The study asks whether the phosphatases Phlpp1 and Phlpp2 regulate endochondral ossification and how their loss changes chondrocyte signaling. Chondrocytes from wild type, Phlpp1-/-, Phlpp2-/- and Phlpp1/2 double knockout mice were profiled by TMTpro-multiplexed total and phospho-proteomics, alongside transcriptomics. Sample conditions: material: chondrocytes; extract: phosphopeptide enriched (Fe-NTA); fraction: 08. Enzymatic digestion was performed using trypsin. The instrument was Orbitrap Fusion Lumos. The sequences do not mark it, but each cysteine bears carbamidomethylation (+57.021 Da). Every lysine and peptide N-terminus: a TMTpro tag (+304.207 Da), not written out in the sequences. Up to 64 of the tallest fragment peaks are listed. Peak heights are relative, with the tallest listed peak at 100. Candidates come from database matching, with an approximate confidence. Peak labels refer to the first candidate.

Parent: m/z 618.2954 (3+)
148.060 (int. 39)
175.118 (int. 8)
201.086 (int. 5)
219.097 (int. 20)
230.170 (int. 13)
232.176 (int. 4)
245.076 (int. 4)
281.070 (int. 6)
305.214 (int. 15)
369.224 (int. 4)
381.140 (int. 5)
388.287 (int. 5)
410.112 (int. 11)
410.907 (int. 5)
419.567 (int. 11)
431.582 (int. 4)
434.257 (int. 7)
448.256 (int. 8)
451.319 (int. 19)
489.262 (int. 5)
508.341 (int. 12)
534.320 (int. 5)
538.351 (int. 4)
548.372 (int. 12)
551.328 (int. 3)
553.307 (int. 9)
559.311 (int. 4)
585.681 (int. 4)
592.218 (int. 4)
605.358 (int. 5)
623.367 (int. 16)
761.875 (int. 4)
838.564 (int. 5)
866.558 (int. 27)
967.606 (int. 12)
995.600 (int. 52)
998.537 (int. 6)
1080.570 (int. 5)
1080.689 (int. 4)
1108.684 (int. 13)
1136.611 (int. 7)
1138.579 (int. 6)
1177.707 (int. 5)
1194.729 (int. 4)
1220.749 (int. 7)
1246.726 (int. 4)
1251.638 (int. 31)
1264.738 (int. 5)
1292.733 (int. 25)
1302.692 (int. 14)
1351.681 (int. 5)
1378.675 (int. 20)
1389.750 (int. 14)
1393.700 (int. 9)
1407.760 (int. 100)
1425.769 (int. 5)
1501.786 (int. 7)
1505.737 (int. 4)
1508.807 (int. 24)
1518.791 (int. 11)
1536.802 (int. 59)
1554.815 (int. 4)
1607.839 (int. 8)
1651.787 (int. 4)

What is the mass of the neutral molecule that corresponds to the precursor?
Evaluating 3 × (m/z − 1.00728) gives 1851.864 Da.

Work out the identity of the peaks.
- y1, 148.06
- y2, 219.10
- b1, 434.26
- b2, 866.56
- b3, 995.60
- b4, 1108.68
- b7, 1505.74
- y2-H2O, 201.09
- b5-H3PO4, 1177.71
- b6-H3PO4, 1292.73
- b7-H3PO4, 1407.76
- b8-H3PO4, 1536.80
- b9-H3PO4, 1607.84
- a2, 838.56
- a3, 967.61
- a4, 1080.69
- internal DE, 245.08
- whole tag, 305.21

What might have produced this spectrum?
EKEIS[Phospho]DDEAE
Estimated confidence: very high

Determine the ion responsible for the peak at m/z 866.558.
The peak at m/z 866.558 comes from b2, that is, the first 2 residues (EK), charge 1+.

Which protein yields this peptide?
Heat shock protein HSP 90-beta (Hsp90ab1, P11499), residues 222 to 231.